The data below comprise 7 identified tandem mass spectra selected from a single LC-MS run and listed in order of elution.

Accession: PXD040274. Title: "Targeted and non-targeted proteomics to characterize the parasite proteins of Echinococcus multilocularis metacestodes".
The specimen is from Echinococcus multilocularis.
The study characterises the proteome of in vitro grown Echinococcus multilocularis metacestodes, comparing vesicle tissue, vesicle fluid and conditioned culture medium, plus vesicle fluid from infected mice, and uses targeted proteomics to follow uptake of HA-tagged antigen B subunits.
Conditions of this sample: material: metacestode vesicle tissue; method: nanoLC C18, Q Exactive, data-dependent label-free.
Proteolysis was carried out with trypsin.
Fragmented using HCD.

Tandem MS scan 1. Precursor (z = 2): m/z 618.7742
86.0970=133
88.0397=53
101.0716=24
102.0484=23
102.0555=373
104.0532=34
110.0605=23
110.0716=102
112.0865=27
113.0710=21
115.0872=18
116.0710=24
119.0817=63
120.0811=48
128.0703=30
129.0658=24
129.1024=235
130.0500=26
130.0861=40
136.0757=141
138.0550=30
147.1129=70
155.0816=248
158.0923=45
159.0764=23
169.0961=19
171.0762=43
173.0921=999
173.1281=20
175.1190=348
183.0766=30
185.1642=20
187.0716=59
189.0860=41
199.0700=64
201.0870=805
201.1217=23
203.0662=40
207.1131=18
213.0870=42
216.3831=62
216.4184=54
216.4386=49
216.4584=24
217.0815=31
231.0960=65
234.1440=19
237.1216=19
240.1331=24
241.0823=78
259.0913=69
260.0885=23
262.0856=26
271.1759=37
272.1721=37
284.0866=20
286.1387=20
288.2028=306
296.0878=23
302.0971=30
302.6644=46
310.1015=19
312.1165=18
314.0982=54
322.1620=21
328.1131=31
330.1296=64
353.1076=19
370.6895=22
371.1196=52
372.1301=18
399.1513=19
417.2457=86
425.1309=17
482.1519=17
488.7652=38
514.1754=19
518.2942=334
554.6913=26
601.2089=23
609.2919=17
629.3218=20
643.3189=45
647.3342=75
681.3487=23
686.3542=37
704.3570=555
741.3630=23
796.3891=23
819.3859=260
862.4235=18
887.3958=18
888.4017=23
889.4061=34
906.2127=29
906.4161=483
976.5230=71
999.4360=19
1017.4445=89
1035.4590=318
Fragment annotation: y1 +R (175.1190), y2 +I (288.2028), y3 +E (417.2457), y4 +T (518.2942), y5 +E (647.3342), y6 +G (704.3570), y7 +D (819.3859), y8 +S (906.4161), y9 +E (1035.4590), b2 +AE (201.0870), b3 +E (330.1296), y1-NH3 (158.0923), y2-NH3 (271.1759), y5-H2O (629.3218), y8-H2O (888.4017), y9-H2O (1017.4445), b2-H2O (183.0766), b3-H2O (312.1165), b4-H2O (399.1513), b5-H2O (514.1754), a2 (173.0921), internal GE-CO (159.0764), internal GE (187.0716), internal ES-CO (189.0860), internal ES-H2O (199.0700), internal SD (203.0662), internal ET-H2O (213.0870), internal ES (217.0815), internal ET (231.0960), internal EE-H2O (241.0823), internal EE (259.0913), internal SDG (260.0885), internal DGE-H2O (284.0866), internal DGE (302.0971), Imm-L/I (86.0970), Imm-D (88.0397), Imm-E (102.0555), Imm-R-NH3 (112.0865), y8-H2O 13C (889.4061)
Rank 1: AEESDGETEIR selected as M+1 [0.99]
Chemical formula: C48H78N14O24
Theoretical neutral mass: 1234.5313 Da

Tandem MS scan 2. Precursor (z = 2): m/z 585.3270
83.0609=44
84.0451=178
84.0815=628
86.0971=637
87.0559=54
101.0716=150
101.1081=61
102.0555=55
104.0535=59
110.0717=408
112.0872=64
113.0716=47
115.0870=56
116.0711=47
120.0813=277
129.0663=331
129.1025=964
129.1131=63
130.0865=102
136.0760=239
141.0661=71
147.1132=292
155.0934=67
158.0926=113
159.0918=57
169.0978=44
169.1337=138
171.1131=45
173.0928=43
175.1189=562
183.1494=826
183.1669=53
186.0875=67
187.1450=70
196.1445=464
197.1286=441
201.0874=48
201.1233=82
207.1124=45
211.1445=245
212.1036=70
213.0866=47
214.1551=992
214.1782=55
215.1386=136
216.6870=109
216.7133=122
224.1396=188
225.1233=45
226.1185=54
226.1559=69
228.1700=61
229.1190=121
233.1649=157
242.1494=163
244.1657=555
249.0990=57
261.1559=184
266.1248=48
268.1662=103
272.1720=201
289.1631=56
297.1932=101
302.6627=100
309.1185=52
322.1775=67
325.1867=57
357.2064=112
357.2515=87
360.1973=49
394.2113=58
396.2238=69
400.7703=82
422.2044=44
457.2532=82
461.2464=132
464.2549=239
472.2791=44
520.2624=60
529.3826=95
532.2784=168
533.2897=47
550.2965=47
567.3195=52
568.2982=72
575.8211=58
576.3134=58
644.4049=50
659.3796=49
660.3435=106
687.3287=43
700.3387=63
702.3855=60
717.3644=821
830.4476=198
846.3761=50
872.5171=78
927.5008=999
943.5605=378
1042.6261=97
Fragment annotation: y1 +R (175.1189), y3 +GG (289.1631), y4 +A (360.1973), y5 +T (461.2464), y6 +A (532.2784), y7 +Q (660.3435), y8 +G (717.3644), y9 +I (830.4476), y10 +P (927.5008), y10^2 (464.2549), b2 +QI (242.1494), y1-NH3 (158.0926), y8-NH3 (700.3387), b2-H2O (224.1396), b2-NH3 (225.1233), b3-NH3 (322.1775), a1 (101.0716), a2 (214.1551), parent-H2O^2 (575.8211), parent-NH3^2 (576.3134), internal AGG (186.0875), internal PIG (268.1662), internal PIGQ (396.2238), Imm-Q-NH3 (84.0451), Imm-L/I (86.0971), Imm-R-NH3 (112.0872), Imm-R (129.1131)
Rank 1: QIPIGQATAGGR selected as M+1 [0.99]
Chemical formula: C49H85N17O16
Theoretical neutral mass: 1167.6360 Da

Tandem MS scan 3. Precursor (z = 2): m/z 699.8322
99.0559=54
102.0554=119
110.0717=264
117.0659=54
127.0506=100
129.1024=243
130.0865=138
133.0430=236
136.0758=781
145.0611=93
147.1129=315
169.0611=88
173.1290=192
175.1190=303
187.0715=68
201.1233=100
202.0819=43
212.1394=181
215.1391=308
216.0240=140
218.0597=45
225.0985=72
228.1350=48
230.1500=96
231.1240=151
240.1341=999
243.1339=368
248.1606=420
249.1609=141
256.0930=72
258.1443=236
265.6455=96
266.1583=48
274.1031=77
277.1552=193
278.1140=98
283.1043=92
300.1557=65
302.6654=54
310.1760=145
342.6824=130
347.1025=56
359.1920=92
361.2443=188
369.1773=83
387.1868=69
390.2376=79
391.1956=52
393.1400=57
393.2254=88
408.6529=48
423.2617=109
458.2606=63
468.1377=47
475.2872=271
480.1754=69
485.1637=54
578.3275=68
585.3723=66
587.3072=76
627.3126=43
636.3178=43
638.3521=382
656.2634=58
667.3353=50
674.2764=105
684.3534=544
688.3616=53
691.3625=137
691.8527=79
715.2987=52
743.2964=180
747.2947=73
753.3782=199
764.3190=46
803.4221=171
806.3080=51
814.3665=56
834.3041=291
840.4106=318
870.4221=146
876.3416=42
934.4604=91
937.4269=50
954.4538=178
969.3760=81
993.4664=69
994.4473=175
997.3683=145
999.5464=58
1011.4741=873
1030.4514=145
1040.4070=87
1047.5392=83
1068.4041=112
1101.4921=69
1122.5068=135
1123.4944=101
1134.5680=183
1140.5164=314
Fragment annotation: y1 +K (147.1129), y2 +T (248.1606), y3 +L (361.2443), y4 +N (475.2872), y5 +Y (638.3521), y6 +D (753.3782), y7 +S (840.4106), y8 +N (954.4538), y9 +G (1011.4741), y10 +E (1140.5164), b2 +GS (145.0611), b3 +L (258.1443), b4 +E (387.1868), y1-H2O (129.1024), y1-NH3 (130.0865), y4-NH3 (458.2606), y8-NH3 (937.4269), y9-H2O (993.4664), y9-NH3 (994.4473), y10-H2O (1122.5068), y10-NH3 (1123.4944), b2-H2O (127.0506), b3-H2O (240.1341), b4-H2O (369.1773), a2 (117.0659), a3 (230.1500), a4 (359.1920), internal EG-H2O (169.0611), internal SL-CO (173.1290), internal EG (187.0715), internal SL (201.1233), internal NS (202.0819), internal LT (215.1391), internal NL (228.1350), internal LE (243.1339), internal YN (278.1140), internal LEG (300.1557), internal YNL (391.1956), internal DYN (393.1400), internal NSDY (480.1754), Imm-E (102.0554), Imm-Y (136.0758)
Rank 1: GSLEGNSDYNLTK selected as M+1 [0.99]
Chemical formula: C58H92N16O24
Theoretical neutral mass: 1396.6470 Da

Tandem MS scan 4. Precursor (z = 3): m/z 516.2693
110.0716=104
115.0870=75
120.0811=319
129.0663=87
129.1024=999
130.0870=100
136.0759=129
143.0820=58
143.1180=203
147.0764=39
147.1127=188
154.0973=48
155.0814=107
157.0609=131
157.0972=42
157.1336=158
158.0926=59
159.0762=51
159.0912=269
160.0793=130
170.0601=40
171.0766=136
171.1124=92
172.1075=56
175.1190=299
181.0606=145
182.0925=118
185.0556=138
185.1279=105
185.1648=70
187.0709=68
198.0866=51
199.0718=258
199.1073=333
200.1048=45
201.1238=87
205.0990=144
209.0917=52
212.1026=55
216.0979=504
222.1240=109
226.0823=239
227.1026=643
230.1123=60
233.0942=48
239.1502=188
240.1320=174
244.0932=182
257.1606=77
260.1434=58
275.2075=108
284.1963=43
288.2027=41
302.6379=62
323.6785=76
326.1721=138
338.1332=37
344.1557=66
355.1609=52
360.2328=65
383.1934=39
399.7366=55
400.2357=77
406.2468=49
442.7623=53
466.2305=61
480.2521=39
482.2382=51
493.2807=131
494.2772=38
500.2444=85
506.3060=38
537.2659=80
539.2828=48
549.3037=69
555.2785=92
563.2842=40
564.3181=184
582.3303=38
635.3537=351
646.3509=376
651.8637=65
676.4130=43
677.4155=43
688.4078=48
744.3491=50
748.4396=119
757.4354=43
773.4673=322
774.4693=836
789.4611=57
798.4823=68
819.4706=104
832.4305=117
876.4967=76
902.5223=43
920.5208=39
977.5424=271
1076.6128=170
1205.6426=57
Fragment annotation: y1 +K (147.1127), y2 +K (275.2075), y3 +M (406.2468), y4 +S (493.2807), y5 +A (564.3181), y6 +A (635.3537), y7 +I (748.4396), y8 +A (819.4706), y9 +T (920.5208), y10 +G (977.5424), y11 +V (1076.6128), y12 +E (1205.6426), y13^2 +P (651.8637), b2 +NE (244.0932), y1-H2O (129.1024), y1-NH3 (130.0870), y9-H2O (902.5223), b2-H2O (226.0823), a2 (216.0979), internal GTA-H2O (212.1026), internal GTA (230.1123), internal PEV (326.1721), internal PEVG (383.1934), internal PEVGTA (555.2785)
Rank 1: NEPEVGTAIAASMKK selected as M+1 [0.99]
Chemical formula: C65H112N18O23S
Theoretical neutral mass: 1544.7868 Da

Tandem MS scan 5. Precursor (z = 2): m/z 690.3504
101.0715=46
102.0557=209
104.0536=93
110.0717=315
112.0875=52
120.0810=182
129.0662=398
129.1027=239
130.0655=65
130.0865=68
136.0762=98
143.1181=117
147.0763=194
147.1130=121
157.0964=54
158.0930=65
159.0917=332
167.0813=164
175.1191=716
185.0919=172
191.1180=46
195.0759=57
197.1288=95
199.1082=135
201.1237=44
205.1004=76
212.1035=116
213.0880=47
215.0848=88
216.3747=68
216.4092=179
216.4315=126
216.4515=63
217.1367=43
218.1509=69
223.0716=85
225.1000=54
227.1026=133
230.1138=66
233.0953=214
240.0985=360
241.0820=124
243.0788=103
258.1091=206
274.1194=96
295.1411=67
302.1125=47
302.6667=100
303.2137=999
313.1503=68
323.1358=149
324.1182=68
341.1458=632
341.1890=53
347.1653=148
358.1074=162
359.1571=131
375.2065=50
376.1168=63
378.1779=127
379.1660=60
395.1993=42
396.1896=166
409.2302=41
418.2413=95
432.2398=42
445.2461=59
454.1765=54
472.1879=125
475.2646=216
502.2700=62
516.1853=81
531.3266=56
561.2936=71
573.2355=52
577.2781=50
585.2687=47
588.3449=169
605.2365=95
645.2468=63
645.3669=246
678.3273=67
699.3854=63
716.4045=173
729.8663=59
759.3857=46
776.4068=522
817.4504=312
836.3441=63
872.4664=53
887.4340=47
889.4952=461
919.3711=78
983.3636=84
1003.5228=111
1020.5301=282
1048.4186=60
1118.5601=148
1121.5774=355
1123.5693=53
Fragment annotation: y1 +R (175.1191), y2 +K (303.2137), y3 +D (418.2413), y4 +L (531.3266), y5 +N (645.3669), y6 +M (776.4068), y7 +L (889.4952), y7^2 (445.2461), y8 +M (1020.5301), y9 +T (1121.5774), y9^2 (561.2936), b2 +EQ (258.1091), b3 +T (359.1571), y1-NH3 (158.0930), y6-NH3 (759.3857), y7-NH3 (872.4664), b2-H2O (240.0985), b2-NH3 (241.0820), b3-H2O (341.1458), b4-H2O (472.1879), b5-H2O (585.2687), a1 (102.0557), a2 (230.1138), internal TM-CO (205.1004), internal TM-H2O (215.0848), internal TM (233.0953), Imm-Q (101.0715), Imm-M (104.0536), Imm-R-NH3 (112.0875)
Rank 1: EQTMLMNLDKR selected as M+1 [0.90]
Chemical formula: C56H99N17O19S2
Theoretical neutral mass: 1377.6745 Da

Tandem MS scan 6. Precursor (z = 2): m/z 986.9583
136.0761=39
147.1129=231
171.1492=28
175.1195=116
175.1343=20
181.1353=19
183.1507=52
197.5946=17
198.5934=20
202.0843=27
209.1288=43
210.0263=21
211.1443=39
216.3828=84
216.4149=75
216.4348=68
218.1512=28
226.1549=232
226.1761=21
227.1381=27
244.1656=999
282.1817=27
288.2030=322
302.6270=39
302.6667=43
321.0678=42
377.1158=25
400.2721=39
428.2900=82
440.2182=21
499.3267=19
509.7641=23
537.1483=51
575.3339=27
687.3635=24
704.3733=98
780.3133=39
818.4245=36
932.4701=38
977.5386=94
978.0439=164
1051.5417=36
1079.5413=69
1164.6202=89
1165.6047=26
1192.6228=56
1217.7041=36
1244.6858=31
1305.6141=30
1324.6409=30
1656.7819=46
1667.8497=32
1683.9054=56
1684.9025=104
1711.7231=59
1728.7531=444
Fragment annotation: y1 +K (147.1129), y2 +P (244.1656), y6 (780.3133), b5 (575.3339), b6 +E (704.3733), b7 +N (818.4245), b8 +N (932.4701), b9 +F (1079.5413), b10 +I (1192.6228), b14 (1728.7531), y2-H2O (226.1549), y2-NH3 (227.1381), b6-NH3 (687.3635), b14-NH3 (1711.7231), a9 (1051.5417), a10 (1164.6202), internal C(+57.02)TD (377.1158), internal C(+57.02)C(+57.02)TD (537.1483), Imm-Y (136.0761)
Rank 1: RLAAYENNFIC(+57.02)C(+57.02)TDPK selected as M+1 [0.99]
Chemical formula: C84H130N24O27S2
Theoretical neutral mass: 1970.8979 Da

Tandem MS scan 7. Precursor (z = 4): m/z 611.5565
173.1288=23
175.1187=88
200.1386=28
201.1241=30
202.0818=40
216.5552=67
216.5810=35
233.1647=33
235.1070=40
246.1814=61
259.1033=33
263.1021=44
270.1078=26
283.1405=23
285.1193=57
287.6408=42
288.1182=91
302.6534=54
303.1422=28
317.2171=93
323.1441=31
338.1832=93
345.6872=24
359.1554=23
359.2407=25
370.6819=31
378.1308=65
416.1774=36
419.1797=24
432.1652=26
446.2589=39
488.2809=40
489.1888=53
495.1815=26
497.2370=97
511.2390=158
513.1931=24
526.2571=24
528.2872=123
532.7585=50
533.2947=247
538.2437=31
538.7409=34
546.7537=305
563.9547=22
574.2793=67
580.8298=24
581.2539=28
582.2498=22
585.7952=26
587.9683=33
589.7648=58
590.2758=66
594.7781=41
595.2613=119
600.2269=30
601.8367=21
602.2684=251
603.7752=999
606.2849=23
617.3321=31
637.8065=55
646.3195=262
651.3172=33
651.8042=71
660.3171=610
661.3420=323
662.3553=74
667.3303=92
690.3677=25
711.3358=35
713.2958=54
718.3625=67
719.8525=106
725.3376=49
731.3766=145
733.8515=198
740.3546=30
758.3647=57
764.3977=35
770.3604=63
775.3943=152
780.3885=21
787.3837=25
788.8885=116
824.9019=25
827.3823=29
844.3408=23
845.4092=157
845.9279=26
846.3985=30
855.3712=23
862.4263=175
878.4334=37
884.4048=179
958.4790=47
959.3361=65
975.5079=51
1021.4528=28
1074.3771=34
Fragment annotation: y2 +VK (246.1814), y3 +A (317.2171), y4 +E (446.2589), y5 +S (533.2947), y8 +NGA (775.3943), y9 +S (862.4263), y10 +L (975.5079), b3 +C(+57.02)RD (432.1652), b4 +G (489.1888), b5 +I (602.2684), b7 +PA (770.3604), b8 +N (884.4048), b9 +H (1021.4528), b9^2 (511.2390), b10^2 +A (546.7537), b11^2 +N (603.7752), b12^2 +I (660.3171), b13^2 +F (733.8515), y8-NH3 (758.3647), y9-NH3 (845.4092), y10-NH3 (958.4790), b10-NH3^2 (538.2437), b11-NH3^2 (595.2613), b12-H2O^2 (651.3172), b12-NH3^2 (651.8042), b13-NH3^2 (725.3376), b15-H2O^2 (824.9019), a5 (574.2793), internal LS-CO (173.1288), internal LS (201.1241), internal SN (202.0818), internal SNG (259.1033), internal ASE-H2O (270.1078), internal PAN (283.1405), internal ASE (288.1182), internal ANH (323.1441), internal ASEA (359.1554), b10-NH3^2 13C (538.7409)
Rank 1: C(+57.02)RDGIPANHANIFLSNGASEAVK selected as M+2 [0.99]
Chemical formula: C103H165N33O34S
Theoretical neutral mass: 2440.1917 Da